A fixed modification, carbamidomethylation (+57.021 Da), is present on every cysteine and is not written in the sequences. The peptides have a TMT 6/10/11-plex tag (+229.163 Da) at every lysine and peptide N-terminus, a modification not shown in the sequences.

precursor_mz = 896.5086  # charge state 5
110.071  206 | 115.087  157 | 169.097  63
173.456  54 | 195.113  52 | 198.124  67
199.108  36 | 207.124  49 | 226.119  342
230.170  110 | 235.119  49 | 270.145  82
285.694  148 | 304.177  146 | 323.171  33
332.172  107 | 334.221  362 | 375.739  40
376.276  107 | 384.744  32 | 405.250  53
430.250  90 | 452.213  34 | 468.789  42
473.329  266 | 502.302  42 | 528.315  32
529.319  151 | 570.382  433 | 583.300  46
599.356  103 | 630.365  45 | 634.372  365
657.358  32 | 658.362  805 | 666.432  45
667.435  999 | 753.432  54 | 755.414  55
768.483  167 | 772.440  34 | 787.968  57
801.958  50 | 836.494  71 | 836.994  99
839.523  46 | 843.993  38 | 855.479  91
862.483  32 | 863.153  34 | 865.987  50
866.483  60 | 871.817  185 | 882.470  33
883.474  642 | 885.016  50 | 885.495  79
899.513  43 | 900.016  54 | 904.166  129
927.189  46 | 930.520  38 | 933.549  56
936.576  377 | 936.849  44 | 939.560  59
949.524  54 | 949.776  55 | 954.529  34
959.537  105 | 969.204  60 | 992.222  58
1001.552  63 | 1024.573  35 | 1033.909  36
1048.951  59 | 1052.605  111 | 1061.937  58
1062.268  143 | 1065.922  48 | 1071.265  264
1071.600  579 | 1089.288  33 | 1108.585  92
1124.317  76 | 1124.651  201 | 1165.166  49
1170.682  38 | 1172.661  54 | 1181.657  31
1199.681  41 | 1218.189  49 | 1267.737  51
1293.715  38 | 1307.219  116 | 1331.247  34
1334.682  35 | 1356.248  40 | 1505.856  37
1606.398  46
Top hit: AEVEPQPQPEPTPVREEIKPPPPPLPPHPATPPPK
Probability: 0.99
PTMs: only the fixed ones; Monoisotopic mass: 4477.4982 Da; Precursor error: +1.9 ppm; Explained intensity: 78%; Bond coverage: 20 of 34; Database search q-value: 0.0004; Protein match: Glyceraldehyde-3-phosphate dehydrogenase, testis-specific (GAPDHS, O14556); Measured neutral mass: 4477.507 Da; Order not fixed by the main ion series: A1-E2, P7-Q8, P9-E10, P11-K19, P23-L25, P27-H28
Ions assigned: 667.435 y4 | 658.362 b4 | 883.474 b6 | 1071.600 b25³⁺ isotope | 570.382 y3 | 936.576 y7 | 634.372 y10²⁺ | 334.221 y4²⁺ | 226.119 int PQ | 473.329 y2 | 1071.265 b25³⁺ | 110.071 H immonium | 1124.651 y27³⁺ isotope | 871.817 b19³⁺ | 768.483 y5 | 529.319 b3 | 285.694 y3²⁺ | 904.166 b20³⁺ | 1307.219 b19²⁺ | 230.170 whole tag | 332.172 int PPH | 376.276 y1 | 599.356 int PPPPPL | 836.994 y14²⁺ isotope | 1108.585 b8 | 855.479 a6 | 430.250 b2 | 270.145 int PAT | 1124.317 y27³⁺ | 836.494 y14²⁺ | 198.124 int PQ-CO | 169.097 int PA | 1048.951 y25³⁺ | 787.968 y13²⁺ | 933.549 y16²⁺ | 755.414 b5 | 405.250 int PPPL | 195.113 int PP | 1267.737 y10 | 885.016 y15²⁺ | 207.124 int PH-CO | 235.119 int PH | 839.523 y6 | 1606.398 b25²⁺ | 630.365 a4 | 502.302 int PPPPL | 468.789 y7²⁺ | 375.739 y5-H2O²⁺ | 1170.682 y9 | 199.108 int PT | 1334.682 b10 | 452.213 int EPQP | 323.171 int PQP | 384.744 y5²⁺ | 528.315 y8-H2O²⁺ | 1181.657 b28³⁺

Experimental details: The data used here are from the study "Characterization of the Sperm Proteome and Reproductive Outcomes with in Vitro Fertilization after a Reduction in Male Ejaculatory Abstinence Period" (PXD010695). The biological source of the sample is Homo sapiens. Experimental condition: material: sperm from semen; clinical group: normal. Cleavage enzyme: trypsin. Instrument used: Orbitrap Fusion. Fragmentation used: HCD.